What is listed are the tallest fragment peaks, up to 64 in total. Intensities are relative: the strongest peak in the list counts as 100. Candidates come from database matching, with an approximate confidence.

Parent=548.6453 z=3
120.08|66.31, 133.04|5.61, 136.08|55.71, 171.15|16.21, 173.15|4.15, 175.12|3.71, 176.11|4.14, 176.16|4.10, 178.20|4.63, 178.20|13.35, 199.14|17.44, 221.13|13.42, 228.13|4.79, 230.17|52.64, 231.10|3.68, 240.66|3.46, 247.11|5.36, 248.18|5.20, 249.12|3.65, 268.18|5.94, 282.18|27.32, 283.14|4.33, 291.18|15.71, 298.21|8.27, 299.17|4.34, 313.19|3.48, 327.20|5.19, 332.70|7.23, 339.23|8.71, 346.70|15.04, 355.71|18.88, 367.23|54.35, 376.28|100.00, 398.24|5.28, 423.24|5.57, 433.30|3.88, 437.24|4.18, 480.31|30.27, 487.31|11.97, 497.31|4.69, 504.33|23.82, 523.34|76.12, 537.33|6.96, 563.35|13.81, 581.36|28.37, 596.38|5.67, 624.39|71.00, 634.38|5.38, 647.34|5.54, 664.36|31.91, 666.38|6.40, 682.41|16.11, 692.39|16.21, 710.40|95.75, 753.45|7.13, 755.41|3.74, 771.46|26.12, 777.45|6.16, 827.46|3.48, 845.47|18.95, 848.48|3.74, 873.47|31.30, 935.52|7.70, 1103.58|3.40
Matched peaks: 120.08 (immonium F) | 136.08 (immonium Y) | 221.13 (internal FT-CO) | 230.17 (intact tag) | 231.10 (internal TE) | 240.66 (b2 2+) | 249.12 (internal FT) | 282.18 (b3-H2O 2+) | 291.18 (b3 2+) | 339.23 (a1) | 346.70 (b4-H2O 2+) | 355.71 (b4 2+) | 367.23 (b1) | 376.28 (y1) | 437.24 (b5 2+) | 480.31 (b2) | 523.34 (y2) | 563.35 (b3-H2O) | 581.36 (b3) | 624.39 (y3) | 682.41 (a4) | 692.39 (b4-H2O) | 710.40 (b4) | 753.45 (y4-H2O) | 771.46 (y4) | 845.47 (a5) | 873.47 (b5) | 1103.58 (b7-H2O)
Assignment: [TMT6plex]-HLTEYFTFK[TMT6plex] (prob. 0.99)
Mass error: +1.0 ppm
Bonds covered: 8 of 8
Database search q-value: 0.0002
Neutral mass: 1642.914 Da
Order not shown by the fragments: none

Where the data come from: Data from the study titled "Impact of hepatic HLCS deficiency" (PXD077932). The sample was obtained from Mus musculus. Experimental condition: run type: fraction series; material: liver; genotype: Hlcs floxed; time: 24 h fasted; tmt mix: eGFP-injected control and iCre-injected Hlcs liver knockout; fraction: 12. The digestion used trypsin. Data were collected with HCD fragmentation on Orbitrap Fusion Lumos.